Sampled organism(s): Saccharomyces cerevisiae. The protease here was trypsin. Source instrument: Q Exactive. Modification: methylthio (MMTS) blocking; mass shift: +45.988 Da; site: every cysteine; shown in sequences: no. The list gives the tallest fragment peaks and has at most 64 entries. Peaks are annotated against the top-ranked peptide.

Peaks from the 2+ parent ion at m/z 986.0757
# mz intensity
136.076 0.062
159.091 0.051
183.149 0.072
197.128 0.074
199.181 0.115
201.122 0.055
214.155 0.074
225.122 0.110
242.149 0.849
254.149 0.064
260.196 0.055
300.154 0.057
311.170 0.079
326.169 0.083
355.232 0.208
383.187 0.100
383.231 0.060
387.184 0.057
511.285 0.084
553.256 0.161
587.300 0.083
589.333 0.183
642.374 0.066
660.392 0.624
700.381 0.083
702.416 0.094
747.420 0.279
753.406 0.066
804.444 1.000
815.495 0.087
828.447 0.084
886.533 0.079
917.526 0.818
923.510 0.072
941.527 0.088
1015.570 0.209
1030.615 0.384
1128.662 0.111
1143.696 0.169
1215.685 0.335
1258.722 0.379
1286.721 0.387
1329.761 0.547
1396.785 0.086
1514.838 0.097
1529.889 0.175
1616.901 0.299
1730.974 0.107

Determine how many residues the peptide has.
19 residues in total.

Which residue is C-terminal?
K, that is, lysine.

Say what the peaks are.
260.196 = y2 +IK | 660.392 = y6 | 747.420 = y7 +S | 804.444 = y8 +G | 917.526 = y9 +L | 1030.615 = y10 +I | 1143.696 = y11 +L | 1258.722 = y12 +D | 1329.761 = y13 +A | 1529.889 = y15 +SL | 1616.901 = y16 +S | 242.149 = b2 +IQ | 355.232 = b3 +L | 642.374 = b6 +SSL | 828.447 = b8 +AD | 941.527 = b9 +L | 225.122 = b2-17 | 511.285 = b5-18 | 923.510 = b9-18 | 214.155 = a2 | 201.122 = internal LS | 300.154 = internal LAD | 387.184 = internal SLAD

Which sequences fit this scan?
IQLSSLADLILGSPTTTIK [confident]

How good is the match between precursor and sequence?
By calculation the m/z is 986.0723, which means an error of +3.5 ppm.

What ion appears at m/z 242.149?
The ion b2 accounts for m/z 242.149: the first 2 residues (IQ), charge 1+.

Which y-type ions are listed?
y2, y6, y7, y8, y9, y10, y11, y12, y13, y15 and y16.